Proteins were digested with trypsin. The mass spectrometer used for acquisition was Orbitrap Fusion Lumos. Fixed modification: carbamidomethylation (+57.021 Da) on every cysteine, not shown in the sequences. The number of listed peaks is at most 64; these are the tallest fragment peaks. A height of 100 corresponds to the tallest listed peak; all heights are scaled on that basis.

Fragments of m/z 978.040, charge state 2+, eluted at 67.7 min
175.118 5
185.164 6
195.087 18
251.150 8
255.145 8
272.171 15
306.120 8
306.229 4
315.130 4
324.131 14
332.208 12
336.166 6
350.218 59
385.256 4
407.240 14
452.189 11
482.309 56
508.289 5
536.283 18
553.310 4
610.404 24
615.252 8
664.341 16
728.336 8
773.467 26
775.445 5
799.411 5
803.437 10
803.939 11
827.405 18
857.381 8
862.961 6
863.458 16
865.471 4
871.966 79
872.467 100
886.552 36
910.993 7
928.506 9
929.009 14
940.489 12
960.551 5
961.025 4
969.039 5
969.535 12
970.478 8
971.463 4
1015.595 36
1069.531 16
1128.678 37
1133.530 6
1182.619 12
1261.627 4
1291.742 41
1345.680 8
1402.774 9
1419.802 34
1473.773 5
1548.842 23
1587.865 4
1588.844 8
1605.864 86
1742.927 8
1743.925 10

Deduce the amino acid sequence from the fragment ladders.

From precursor m/z 978.040 and charge 2+, the neutral mass comes to 1954.065 Da.

y ladder from the C-terminus, baseline water + proton = 19.018:
y1 175.118: +156.100 = R
y2 272.171: +97.053 = P
y3 385.256: +113.085 = L/I
y4 482.309: +97.053 = P
y5 610.404: +128.095 = K
y6 773.467: +163.063 = Y
y7 886.552: +113.085 = L/I
y8 1015.595: +129.043 = E
y9 1128.678: +113.083 = L/I
y10 1291.742: +163.064 = Y
y11 1419.802: +128.060 = Q
y12 1548.842: +129.040 = E
y13 1605.864: +57.022 = G
y14 1742.927: +137.063 = H
From the last y ion to the intact peptide (MH+): 212.15 = maybe L/I + V; order not shown

Start at 1.007 (a proton) and follow the b series from the N-terminus:
b ion 350.218: +349.211 = a gap, left open
b ion 407.240: +57.022 = G
b ion 536.283: +129.043 = E
b ion 664.341: +128.058 = Q
b ion 827.405: +163.064 = Y
b ion 940.489: +113.084 = L/I
b ion 1069.531: +129.042 = E
b ion 1182.619: +113.088 = L/I
b ion 1345.680: +163.061 = Y
b ion 1473.773: +128.093 = K

From these steps alone: (212.15 Da)HGEQYLELYKPLPR. L stands for leucine or isoleucine, which have the same mass.

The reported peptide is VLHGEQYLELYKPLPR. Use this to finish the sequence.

- VL: calculated 212.152, observed 212.15
Its calculated mass is 1954.068 Da, and the precursor gives 1954.065.

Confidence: near certain
Ion assignments: [(175.118, "y1"), (185.164, "a2"), (195.087, "internal HG"), (251.150, "internal LH"), (255.145, "y2-NH3"), (272.171, "y2"), (306.120, "internal HGE-H2O"), (315.130, "internal GEQ"), (324.131, "internal HGE"), (332.208, "b3-H2O"), (350.218, "b3"), (385.256, "y3"), (407.240, "b4"), (452.189, "internal HGEQ"), (482.309, "y4"), (508.289, "a5"), (536.283, "b5"), (610.404, "y5"), (664.341, "b6"), (773.467, "y6"), (799.411, "a7"), (803.437, "y13++"), (803.939, "y13++ iso1"), (827.405, "b7"), (862.961, "y14-H2O++"), (863.458, "y14-NH3++"), (871.966, "y14++"), (872.467, "y14++ iso1"), (886.552, "y7"), (928.506, "y15++"), (929.009, "y15++ iso1"), (940.489, "b8"), (969.039, "precursor-H2O++"), (969.535, "precursor-NH3++"), (1015.595, "y8"), (1069.531, "b9"), (1128.678, "y9"), (1182.619, "b10"), (1291.742, "y10"), (1345.680, "b11"), (1402.774, "y11-NH3"), (1419.802, "y11"), (1473.773, "b12"), (1548.842, "y12"), (1587.865, "y13-H2O"), (1588.844, "y13-NH3"), (1605.864, "y13"), (1742.927, "y14"), (1743.925, "y14 iso1")]